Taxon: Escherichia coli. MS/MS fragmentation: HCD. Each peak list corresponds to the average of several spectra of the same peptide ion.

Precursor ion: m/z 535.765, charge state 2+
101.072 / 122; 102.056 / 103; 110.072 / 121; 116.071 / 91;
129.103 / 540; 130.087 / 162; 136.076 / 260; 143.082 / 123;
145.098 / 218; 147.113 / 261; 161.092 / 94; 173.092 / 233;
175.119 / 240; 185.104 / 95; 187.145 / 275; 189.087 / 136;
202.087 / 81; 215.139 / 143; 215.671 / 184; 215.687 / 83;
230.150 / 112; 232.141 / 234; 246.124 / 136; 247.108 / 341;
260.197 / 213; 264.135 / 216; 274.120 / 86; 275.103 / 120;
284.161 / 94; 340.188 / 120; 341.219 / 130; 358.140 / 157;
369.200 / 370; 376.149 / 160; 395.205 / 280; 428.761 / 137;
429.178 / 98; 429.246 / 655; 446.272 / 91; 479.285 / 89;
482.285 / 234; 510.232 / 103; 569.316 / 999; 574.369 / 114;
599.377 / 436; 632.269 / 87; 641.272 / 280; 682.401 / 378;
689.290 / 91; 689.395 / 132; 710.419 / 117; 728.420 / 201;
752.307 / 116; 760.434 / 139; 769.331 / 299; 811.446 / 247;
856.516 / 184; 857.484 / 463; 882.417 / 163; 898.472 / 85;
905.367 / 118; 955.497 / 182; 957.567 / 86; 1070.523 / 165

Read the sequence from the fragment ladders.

The neutral mass of the precursor (m/z 535.765, 2+) is 1069.515 Da.

Reading the y ions from the C-terminus, with water plus a proton (19.018) as the start:
y1 175.119: +156.101 = R
y2 232.141: +57.022 = G
y3 369.200: +137.059 = H
y4 482.285: +113.085 = L/I
y5 569.316: +87.031 = S
y6 682.401: +113.085 = L/I
y7 811.446: +129.045 = E
y8 898.472: +87.026 = S
y9 955.497: +57.025 = G
The whole peptide (MH+) lies 115.03 above the last y ion, matching D

The matching peptide is DGSEISLHGR; 1069.515 Da is its calculated mass. Telling L from I takes more than these masses.

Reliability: 99%
Assigned peaks: {"102.056": "Imm-E", "110.072": "Imm-H", "175.119": "y1", "232.141": "y2", "369.200": "y3", "395.205": "SLHG internal", "482.285": "y4", "569.316": "y5", "682.401": "y6", "811.446": "y7", "898.472": "y8", "955.497": "y9", "1070.523": "precursor"}